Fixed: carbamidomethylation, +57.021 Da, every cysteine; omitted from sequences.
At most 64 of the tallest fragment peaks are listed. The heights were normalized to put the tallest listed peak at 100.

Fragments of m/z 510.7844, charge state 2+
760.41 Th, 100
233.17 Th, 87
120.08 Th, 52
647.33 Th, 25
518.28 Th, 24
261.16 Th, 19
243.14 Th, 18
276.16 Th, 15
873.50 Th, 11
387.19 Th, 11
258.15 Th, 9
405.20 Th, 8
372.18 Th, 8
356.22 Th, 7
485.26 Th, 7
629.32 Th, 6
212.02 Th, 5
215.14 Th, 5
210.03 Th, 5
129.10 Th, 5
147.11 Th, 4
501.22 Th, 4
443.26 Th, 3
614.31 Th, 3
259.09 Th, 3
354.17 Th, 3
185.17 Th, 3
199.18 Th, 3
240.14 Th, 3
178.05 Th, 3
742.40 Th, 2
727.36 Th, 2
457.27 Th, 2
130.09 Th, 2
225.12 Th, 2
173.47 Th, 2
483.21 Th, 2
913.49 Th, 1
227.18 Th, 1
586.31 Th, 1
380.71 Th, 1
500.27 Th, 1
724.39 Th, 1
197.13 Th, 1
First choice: FIIELEEK, probability 99%
Mods: none
Formula: C48H77N9O15
Theoretical neutral mass: 1019.5539 Da
Precursor mass error: +0.3 ppm
Intensity explained: 93%
Bond coverage: 7 of 7
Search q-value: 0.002
Protein: Hemerythrin HHE cation binding domain protein (KsCSTR_40340, Q1Q7N9)
Position in protein: 251-258
Interpreted peaks: 120.08 = imm(F) | 129.10 = y1-H2O | 130.09 = y1-NH3 | 147.11 = y1 | 199.18 = internal II-CO | 215.14 = internal IE-CO | 225.12 = internal IE-H2O | 227.18 = internal II | 233.17 = a2 | 243.14 = internal IE | 258.15 = y2-H2O | 259.09 = internal EE | 261.16 = b2 | 276.16 = y2 | 354.17 = internal ELE-H2O | 356.22 = internal IIE | 372.18 = internal ELE | 380.71 = y6^2 | 387.19 = y3-H2O | 405.20 = y3 | 485.26 = internal IELE | 500.27 = y4-H2O | 501.22 = internal ELEE | 518.28 = y4 | 629.32 = y5-H2O | 647.33 = y5 | 742.40 = y6-H2O | 760.41 = y6 | 873.50 = y7

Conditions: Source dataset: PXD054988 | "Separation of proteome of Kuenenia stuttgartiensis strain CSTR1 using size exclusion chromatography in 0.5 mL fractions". The specimen is from Candidatus Kuenenia stuttgartensis. Sample details: run type: fraction series; strain: CSTR1; material: cell extract; extract: size exclusion fraction F18 (0.5 mL); fraction: F18. The protein sample was treated with trypsin for digestion. The measurements used Orbitrap Fusion as the mass spectrometer and HCD for fragmentation.